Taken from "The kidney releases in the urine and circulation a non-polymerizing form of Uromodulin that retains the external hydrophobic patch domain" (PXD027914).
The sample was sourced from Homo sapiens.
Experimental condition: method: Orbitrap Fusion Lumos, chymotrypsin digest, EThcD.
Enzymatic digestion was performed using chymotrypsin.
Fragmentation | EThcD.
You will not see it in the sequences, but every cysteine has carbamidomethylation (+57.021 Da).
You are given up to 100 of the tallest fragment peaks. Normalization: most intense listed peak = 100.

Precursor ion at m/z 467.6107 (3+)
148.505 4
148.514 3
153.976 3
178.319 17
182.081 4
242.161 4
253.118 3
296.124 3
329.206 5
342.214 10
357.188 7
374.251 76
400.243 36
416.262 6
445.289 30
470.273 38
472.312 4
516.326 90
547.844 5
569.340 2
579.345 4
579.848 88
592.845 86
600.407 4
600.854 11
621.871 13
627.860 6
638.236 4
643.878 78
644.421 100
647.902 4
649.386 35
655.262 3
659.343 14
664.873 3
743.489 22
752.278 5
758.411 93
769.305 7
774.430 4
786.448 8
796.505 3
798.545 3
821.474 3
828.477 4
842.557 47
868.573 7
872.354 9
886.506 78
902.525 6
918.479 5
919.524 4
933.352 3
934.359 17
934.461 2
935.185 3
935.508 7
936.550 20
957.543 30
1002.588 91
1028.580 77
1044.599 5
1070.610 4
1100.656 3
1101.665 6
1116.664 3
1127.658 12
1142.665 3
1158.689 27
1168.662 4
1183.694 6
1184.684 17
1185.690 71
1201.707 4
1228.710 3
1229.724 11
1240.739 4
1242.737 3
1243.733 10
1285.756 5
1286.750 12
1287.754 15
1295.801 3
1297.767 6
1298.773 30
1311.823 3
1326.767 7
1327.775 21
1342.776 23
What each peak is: {"374.251": "c3", "400.243": "z3", "416.262": "y3", "445.289": "c4", "516.326": "c5", "579.848": "c10++", "592.845": "z10++", "600.854": "y10++", "643.878": "c11++", "644.421": "c6", "649.386": "z11++", "659.343": "z5", "743.489": "c7", "758.411": "z6", "774.430": "y6", "842.557": "c8", "886.506": "z7", "902.525": "y7", "957.543": "z8", "1002.588": "c9", "1028.580": "z9", "1044.599": "y9", "1158.689": "c10", "1184.684": "z10", "1185.690": "z10+H", "1286.750": "c11", "1287.754": "c11 M+1", "1297.767": "z11", "1298.773": "z11+H"}
Best candidate: SLRAAKVVCRQL (firm, 99%)
Molecular formula: C59H109N21O16S
Theoretical neutral mass: 1399.8082 Da
Intensity explained: 76%
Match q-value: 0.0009
From protein: CD5 antigen-like (CD5L, O43866)
Protein's organism: Homo sapiens